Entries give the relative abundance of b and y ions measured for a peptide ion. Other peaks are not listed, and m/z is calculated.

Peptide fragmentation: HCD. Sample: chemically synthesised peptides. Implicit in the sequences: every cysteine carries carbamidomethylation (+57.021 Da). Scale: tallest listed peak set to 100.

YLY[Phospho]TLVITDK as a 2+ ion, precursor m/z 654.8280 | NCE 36
147.113 / 41 y1
262.140 / 50 y2
277.155 / 44 b2
363.187 / 100 y3
476.271 / 81 y4
520.184 / 34 b3
573.296 / 16 y9^2+
575.340 / 40 y5
621.232 / 16 b4
688.424 / 19 y6
734.316 / 7 b5
789.472 / 37 y7
833.384 / 6 b6
1032.501 / 63 y8
1145.585 / 14 y9

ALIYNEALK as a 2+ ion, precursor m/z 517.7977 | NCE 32
147.113 / 5 y1
185.128 / 42 b2
260.197 / 8 y2
298.213 / 5 b3
331.234 / 10 y3
425.737 / 3 y7^2+
460.277 / 7 y4
574.320 / 30 y5
575.319 / 6 b5
704.361 / 3 b6
737.383 / 100 y6
850.467 / 83 y7
963.551 / 3 y8

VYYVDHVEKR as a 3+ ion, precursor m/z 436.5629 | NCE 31
175.119 / 41 y1
263.139 / 22 b2
303.214 / 53 y2
334.696 / 61 y5^2+
392.209 / 47 y6^2+
426.202 / 3 b3
432.257 / 32 y3
441.743 / 43 y7^2+
523.275 / 100 y8^2+
531.325 / 45 y4
604.807 / 35 y9^2+
668.384 / 61 y5
777.357 / 3 b6
783.411 / 83 y6
882.479 / 33 y7
1045.542 / 5 y8

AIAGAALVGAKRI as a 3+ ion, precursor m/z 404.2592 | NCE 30
132.102 / 6 y1
185.128 / 39 b2
256.166 / 7 b3
272.682 / 3 y5^2+
288.203 / 4 y2
313.187 / 15 b4
322.216 / 16 y6^2+
378.758 / 11 y7^2+
384.224 / 22 b5
414.277 / 20 y8^2+
416.298 / 4 y3
449.795 / 13 y9^2+
478.306 / 30 y10^2+
487.335 / 5 y4
513.825 / 64 y11^2+
544.357 / 100 y5
570.367 / 3 y12^2+
643.425 / 94 y6
756.509 / 35 y7
827.546 / 13 y8

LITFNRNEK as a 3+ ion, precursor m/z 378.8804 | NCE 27
147.113 / 7 y1
227.175 / 5 b2
330.675 / 2 y5^2+
390.198 / 1 y3
404.209 / 15 y6^2+
454.733 / 100 y7^2+
511.275 / 26 y8^2+
546.299 / 2 y4
660.342 / 18 y5
807.411 / 9 y6
908.458 / 5 y7

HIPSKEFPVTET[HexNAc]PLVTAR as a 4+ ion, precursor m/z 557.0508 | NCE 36
175.119 / 22 y1
246.156 / 9 y2
251.150 / 80 b2
328.708 / 64 y6^2+
347.204 / 45 y3
348.203 / 4 b3
446.272 / 100 y4
559.356 / 54 y5
568.809 / 2 b10^2+
633.330 / 6 b11^2+
656.409 / 100 y6
684.361 / 3 b17^3+
839.441 / 6 b7
1035.562 / 8 b9
1136.610 / 6 b10
1265.652 / 10 b11

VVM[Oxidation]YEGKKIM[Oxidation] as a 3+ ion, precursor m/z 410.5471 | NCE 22
166.053 / 2 y1
199.144 / 10 b2
296.678 / 6 y5^2+
346.180 / 2 b3
407.232 / 2 y3
442.731 / 8 y7^2+
516.249 / 100 y8^2+
565.783 / 82 y9^2+
592.349 / 3 y5
721.391 / 2 y6
884.455 / 5 y7

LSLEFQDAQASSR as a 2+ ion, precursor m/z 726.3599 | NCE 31
175.119 / 15 y1
201.123 / 35 b2
262.151 / 6 y2
314.207 / 3 b3
349.183 / 19 y3
420.220 / 23 y4
431.704 / 2 y8^2+
443.250 / 9 b4
505.239 / 5 y9^2+
548.279 / 20 y5
590.318 / 3 b5
619.316 / 47 y6
626.302 / 4 y11^2+
718.377 / 3 b6
734.343 / 65 y7
833.404 / 2 b7
862.401 / 69 y8
904.441 / 2 b8
1009.470 / 100 y9
1138.512 / 44 y10
1251.596 / 15 y11
1338.628 / 9 y12

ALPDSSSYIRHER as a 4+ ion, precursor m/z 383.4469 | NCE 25
175.119 / 10 y1
185.128 / 13 b2
291.828 / 2 y6^3+
299.164 / 3 y4^2+
355.706 / 16 y5^2+
437.238 / 19 y6^2+
441.220 / 4 y3
449.553 / 100 y11^3+
480.754 / 18 y7^2+
524.270 / 13 y8^2+
567.786 / 60 y9^2+
625.300 / 100 y10^2+

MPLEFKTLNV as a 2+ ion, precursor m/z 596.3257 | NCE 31
118.086 / 4 y1
229.101 / 13 b2
232.129 / 16 y2
342.185 / 26 b3
345.213 / 2 y3
446.261 / 3 y4
471.227 / 12 b4
480.765 / 2 b8^2+
482.279 / 2 y8^2+
530.805 / 100 y9^2+
537.786 / 2 b9^2+
574.356 / 11 y5
618.296 / 3 b5
721.424 / 27 y6
746.391 / 3 b6
847.438 / 7 b7
850.467 / 33 y7
960.522 / 6 b8
963.551 / 31 y8
1060.604 / 21 y9
1074.565 / 2 b9

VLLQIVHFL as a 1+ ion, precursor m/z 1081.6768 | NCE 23
326.244 / 2 b3
416.229 / 40 y3
454.302 / 6 b4
515.298 / 20 y4
567.386 / 15 b5
628.382 / 8 y5
666.455 / 23 b6
756.440 / 3 y6
803.514 / 58 b7
869.524 / 7 y7
950.582 / 100 b8

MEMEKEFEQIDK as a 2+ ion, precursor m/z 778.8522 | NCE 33
147.113 / 26 y1
261.090 / 100 b2
262.140 / 52 y2
375.224 / 18 y3
392.131 / 19 b3
503.282 / 13 y4
518.769 / 11 y8^2+
521.173 / 10 b4
527.715 / 1 b8^2+
583.290 / 4 y9^2+
591.744 / 2 b9^2+
632.325 / 12 y5
648.811 / 27 y10^2+
713.332 / 11 y11^2+
778.311 / 7 b6
908.436 / 32 y7
925.379 / 5 b7
1036.531 / 31 y8
1054.422 / 8 b8
1165.573 / 17 y9
1182.481 / 6 b9
1295.565 / 3 b10
1296.614 / 18 y10
1410.592 / 4 b11
1425.657 / 4 y11